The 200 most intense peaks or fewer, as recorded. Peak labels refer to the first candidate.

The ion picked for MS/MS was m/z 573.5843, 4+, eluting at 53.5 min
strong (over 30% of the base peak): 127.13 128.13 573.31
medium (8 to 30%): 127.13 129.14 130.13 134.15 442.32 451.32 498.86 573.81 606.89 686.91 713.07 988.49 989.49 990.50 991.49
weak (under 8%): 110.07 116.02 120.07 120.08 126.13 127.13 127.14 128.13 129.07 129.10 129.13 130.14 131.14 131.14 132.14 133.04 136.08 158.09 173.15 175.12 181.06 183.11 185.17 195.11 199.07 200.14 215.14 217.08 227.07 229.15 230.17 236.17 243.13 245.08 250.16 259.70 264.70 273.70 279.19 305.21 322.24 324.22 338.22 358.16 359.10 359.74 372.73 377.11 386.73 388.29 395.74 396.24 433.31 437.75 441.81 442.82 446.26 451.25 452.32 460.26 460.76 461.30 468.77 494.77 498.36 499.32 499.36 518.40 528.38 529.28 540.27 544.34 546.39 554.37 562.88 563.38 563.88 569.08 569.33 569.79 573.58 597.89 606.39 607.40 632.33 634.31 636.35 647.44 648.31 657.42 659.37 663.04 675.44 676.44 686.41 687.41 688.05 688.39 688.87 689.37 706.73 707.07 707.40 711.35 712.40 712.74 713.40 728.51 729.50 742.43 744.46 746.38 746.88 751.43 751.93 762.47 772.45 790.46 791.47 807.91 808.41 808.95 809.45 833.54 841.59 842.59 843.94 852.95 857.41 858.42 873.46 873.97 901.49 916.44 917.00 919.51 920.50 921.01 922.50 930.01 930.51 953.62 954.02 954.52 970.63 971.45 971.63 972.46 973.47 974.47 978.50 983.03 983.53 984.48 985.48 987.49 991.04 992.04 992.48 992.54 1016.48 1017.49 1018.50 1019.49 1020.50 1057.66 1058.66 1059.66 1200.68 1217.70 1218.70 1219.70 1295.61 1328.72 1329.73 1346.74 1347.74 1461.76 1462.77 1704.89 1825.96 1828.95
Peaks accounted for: 126.13 reporter ion | 127.13 reporter ion | 127.13 reporter ion | 127.13 reporter ion | 127.14 reporter ion | 128.13 reporter ion | 128.13 reporter ion | 129.13 reporter ion | 129.14 reporter ion | 130.13 reporter ion | 130.14 reporter ion | 131.14 reporter ion | 131.14 reporter ion | 132.14 reporter ion | 133.04 immonium C(cam) | 134.15 reporter ion | 264.70 b2-H2O^2+ | 273.70 b2^2+ | 305.21 intact tag | 338.22 b3^2+ | 358.16 int. LED | 359.10 int. EC(+57.02)S-H2O | 377.11 int. EC(+57.02)S | 386.73 b4-H2O^2+ | 395.74 b4^2+ | 396.24 b4^2+ isotope | 433.31 y1-H2O | 442.32 y2^2+ | 442.82 y2^2+ isotope | 451.25 b5-H2O^2+ | 451.32 y1 | 452.32 y1 isotope | 460.26 b5^2+ | 460.76 b5^2+ isotope | 498.86 y3^2+ | 499.36 y3^2+ isotope | 518.40 a2 | 528.38 b2-H2O | 540.27 b6^2+ | 546.39 b2 | 554.37 y4-H2O^2+ | 563.38 y4^2+ | 563.88 y4^2+ isotope | 569.08 precursor-H2O^4+ | 569.33 precursor-NH3^4+ | 573.58 precursor^4+ | 597.89 y5-H2O^2+ | 606.89 y5^2+ | 607.40 y5^2+ isotope | 647.44 a3 | 648.31 b8^2+ | 657.42 b3-H2O | 675.44 b3 | 676.44 b3 isotope | 686.91 y6^2+ | 687.41 y6^2+ isotope | 742.43 y7-H2O^2+ | 751.43 y7^2+ | 751.93 y7^2+ isotope | 762.47 a4 | 772.45 b4-H2O | 790.46 b4 | 791.47 b4 isotope | 808.95 y8^2+ | 809.45 y8^2+ isotope | 873.46 y9^2+ | 873.97 y9^2+ isotope | 901.49 b5-H2O | 919.51 b5 | 920.50 b5 isotope | 930.01 y10^2+ | 930.51 y10^2+ isotope | 1295.61 b8
Rank 1: K(+304.21)LEDEC(+57.02)SELK(+304.21)K(+304.21) - medium; (+304.21)-KLEDEC(+57.02)SELK(+304.21)K(+304.21) - very low
Localization is not certain.

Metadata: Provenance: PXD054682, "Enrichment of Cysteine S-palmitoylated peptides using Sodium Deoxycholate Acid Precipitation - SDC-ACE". Species listed for the study: Acyrthosiphon pisum and Mus musculus. Sample details: material: tissue membrane protein fraction (pooled TMT mix of six tissues); tmt channels: kidney, heart, brain, liver, brown adipose tissue, white adipose tissue (2 replicates each), tissue mixture; extract: SDC-ACE enriched de-palmitoylated peptides; method: TMTpro labelling, high pH RP fractionation, Orbitrap Exploris 480, HCD; fraction: high pH fraction 05. The digesting enzyme was trypsin. The experiment used HCD for fragmentation.